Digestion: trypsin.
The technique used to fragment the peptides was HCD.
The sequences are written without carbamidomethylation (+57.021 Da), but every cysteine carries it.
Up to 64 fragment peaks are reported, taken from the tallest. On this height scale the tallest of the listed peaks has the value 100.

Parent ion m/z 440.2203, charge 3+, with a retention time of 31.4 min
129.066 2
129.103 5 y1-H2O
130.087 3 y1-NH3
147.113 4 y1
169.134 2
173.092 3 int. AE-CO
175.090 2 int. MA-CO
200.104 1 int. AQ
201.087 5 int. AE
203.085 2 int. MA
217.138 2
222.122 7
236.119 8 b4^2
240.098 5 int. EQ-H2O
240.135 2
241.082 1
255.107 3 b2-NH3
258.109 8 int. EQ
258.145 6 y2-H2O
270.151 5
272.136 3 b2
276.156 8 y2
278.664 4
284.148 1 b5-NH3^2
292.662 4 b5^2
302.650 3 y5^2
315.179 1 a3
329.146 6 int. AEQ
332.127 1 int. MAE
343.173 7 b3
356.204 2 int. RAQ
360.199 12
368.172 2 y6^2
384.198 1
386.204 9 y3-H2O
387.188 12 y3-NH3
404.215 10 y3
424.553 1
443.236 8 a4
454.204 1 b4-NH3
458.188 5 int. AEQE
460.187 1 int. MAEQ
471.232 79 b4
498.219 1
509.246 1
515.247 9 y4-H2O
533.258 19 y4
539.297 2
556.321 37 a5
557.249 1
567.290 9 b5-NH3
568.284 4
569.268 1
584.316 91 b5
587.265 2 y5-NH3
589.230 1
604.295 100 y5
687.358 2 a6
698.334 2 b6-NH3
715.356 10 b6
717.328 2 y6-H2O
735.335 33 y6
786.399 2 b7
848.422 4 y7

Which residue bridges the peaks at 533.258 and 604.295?
The spacing comes out at 71.037. That corresponds to alanine (A), residue mass 71.037.

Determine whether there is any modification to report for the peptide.
No, nothing to report.

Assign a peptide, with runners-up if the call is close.
DRAQLMAEQEK, 0.99